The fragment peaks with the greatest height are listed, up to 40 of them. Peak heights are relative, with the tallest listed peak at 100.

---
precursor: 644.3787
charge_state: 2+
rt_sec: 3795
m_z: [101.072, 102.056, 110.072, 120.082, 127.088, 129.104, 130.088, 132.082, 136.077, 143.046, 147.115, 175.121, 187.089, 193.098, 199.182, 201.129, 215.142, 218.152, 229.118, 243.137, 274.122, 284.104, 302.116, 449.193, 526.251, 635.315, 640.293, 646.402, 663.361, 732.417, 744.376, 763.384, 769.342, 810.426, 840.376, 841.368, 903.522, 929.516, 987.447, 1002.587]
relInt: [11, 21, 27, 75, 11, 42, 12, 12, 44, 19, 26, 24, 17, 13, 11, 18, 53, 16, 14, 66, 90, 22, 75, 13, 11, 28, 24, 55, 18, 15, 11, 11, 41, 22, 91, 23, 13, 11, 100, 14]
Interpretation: IEVEK[+43.0058]PFAIAK
Conf.: 0.30
Other candidates: [+43.0058]-IEVEKPFAIAK (prob. 0.10)
Assignments (first sequence):
120.082,imm. F
243.137,b2
646.402,y6
215.142,a2
129.104,y1-H2O
147.115,y1
102.056,imm. E
218.152,y2
130.088,y1-NH3
929.516,y8-NH3

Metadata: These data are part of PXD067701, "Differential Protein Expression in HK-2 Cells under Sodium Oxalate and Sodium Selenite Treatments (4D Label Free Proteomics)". Species: Homo sapiens. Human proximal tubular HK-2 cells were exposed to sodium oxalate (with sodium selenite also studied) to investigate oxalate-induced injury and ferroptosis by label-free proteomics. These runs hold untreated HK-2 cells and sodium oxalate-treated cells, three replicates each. Sample conditions: strain: HK-2; material: cells. Peptides were produced with trypsin as the protease. Mass spectrometer: Q Exactive. Fragmentation method: HCD.